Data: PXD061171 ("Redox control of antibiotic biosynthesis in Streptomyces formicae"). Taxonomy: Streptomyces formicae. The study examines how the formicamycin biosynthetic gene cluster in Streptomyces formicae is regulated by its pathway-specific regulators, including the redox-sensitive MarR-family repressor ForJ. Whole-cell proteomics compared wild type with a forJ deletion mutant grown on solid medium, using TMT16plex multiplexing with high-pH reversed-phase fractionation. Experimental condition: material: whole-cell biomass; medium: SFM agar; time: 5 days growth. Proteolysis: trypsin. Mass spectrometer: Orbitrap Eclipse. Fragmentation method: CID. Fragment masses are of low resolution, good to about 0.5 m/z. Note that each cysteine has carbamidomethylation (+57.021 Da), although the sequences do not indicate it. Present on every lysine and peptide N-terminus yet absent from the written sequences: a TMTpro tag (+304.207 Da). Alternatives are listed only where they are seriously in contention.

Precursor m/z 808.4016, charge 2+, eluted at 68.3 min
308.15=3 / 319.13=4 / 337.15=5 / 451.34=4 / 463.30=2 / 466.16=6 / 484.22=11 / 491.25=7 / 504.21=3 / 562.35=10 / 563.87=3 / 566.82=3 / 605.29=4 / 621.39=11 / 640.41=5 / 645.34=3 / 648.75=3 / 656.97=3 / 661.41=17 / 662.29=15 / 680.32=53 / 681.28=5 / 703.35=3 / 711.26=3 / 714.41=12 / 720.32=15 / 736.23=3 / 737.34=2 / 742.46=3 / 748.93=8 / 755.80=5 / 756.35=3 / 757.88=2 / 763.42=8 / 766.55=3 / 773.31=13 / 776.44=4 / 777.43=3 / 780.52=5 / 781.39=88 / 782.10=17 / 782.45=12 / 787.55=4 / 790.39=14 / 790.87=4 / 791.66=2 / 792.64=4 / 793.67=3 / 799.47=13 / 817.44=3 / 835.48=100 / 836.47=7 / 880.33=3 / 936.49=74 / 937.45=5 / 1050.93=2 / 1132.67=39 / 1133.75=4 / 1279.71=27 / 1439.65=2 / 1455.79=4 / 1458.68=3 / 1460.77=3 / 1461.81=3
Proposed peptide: GGDTTVTPVFCGT, probability 99%
Molecular formula: C63[13C]7H111N15[15N]2O24S
Calculated monoisotopic mass: 1614.7884 Da
Backbone bonds with an ion: 5 of 12
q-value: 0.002
Protein's organism: Streptomyces formicae
Observed mass: 1614.789 Da
Peptide ends: one end was not made by the enzyme
Fragment annotation:
308.15=3 ? / 319.13=4 y(3)-H2O / 337.15=5 y(3) / 451.34=4 ? / 463.30=2 ? / 466.16=6 y(4)-H2O / 484.22=11 y(4) / 491.25=7 ? / 504.21=3 ? / 562.35=10 ? / 563.87=3 ? / 566.82=3 ? / 605.29=4 ? / 621.39=11 ? / 640.41=5 ? / 645.34=3 ? / 648.75=3 ? / 656.97=3 ? / 661.41=17 ? / 662.29=15 ? / 680.32=53 y(6) / 681.28=5 y(6) isotope / 703.35=3 ? / 711.26=3 ? / 714.41=12 ? / 720.32=15 ? / 736.23=3 ? / 737.34=2 ? / 742.46=3 ? / 748.93=8 ? / 755.80=5 ? / 756.35=3 ? / 757.88=2 ? / 763.42=8 y(7)-H2O / 766.55=3 ? / 773.31=13 ? / 776.44=4 ? / 777.43=3 ? / 780.52=5 ? / 781.39=88 y(7) / 782.10=17 ? / 782.45=12 ? / 787.55=4 ? / 790.39=14 ? / 790.87=4 ? / 791.66=2 ? / 792.64=4 ? / 793.67=3 ? / 799.47=13 precursor-H2O²⁺ / 817.44=3 b(6)-H2O / 835.48=100 b(6) / 836.47=7 b(6) isotope / 880.33=3 ? / 936.49=74 b(7) / 937.45=5 b(7) isotope / 1050.93=2 ? / 1132.67=39 b(9) / 1133.75=4 b(9) isotope / 1279.71=27 b(10) / 1439.65=2 b(11) / 1455.79=4 ? / 1458.68=3 ? / 1460.77=3 ? / 1461.81=3 ?